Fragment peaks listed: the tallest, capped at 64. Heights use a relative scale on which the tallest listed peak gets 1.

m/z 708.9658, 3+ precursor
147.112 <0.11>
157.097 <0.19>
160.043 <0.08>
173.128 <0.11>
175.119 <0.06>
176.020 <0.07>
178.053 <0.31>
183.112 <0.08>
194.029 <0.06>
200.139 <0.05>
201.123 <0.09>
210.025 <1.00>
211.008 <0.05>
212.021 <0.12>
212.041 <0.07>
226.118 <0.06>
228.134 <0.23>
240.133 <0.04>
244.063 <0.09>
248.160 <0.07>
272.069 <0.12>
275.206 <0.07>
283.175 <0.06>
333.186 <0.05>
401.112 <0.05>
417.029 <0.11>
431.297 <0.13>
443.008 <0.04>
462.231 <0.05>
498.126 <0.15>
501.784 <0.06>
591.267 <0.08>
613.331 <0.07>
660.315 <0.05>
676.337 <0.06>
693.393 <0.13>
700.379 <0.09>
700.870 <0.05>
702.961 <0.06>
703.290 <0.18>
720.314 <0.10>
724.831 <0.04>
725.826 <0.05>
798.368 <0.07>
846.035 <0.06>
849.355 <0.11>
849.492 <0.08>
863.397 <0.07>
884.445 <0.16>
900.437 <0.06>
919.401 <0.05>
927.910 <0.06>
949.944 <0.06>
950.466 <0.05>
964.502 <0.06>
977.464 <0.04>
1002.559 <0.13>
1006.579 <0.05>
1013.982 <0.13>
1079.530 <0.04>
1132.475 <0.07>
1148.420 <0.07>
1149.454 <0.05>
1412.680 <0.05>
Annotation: {"y1 +R": 175.12, "y3 +AS": 333.19, "y4 +E": 462.23, "y5 +E": 591.27, "y6 +E": 720.31, "y7 +E": 849.36, "y8 +K": 977.46, "y11++ +RGE": 660.32, "y12++ +E": 724.83, "y13++ +F": 798.37, "b2 +C(+57.02)Q(-17.03)": 272.07, "b3 +E": 401.11, "b9": 1148.42, "b11++ +KE": 703.29, "precursor-H2O+++": 702.96}
Possible peptides:
  C(+57.02)Q(-17.03)EEFERGEKEEEEASR (likely)

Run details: The sample was prepared from Arabidopsis thaliana. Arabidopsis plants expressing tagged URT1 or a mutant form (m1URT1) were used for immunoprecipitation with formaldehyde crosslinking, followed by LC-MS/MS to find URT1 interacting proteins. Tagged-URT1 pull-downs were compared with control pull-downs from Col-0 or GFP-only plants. Peptides were generated by digestion with trypsin.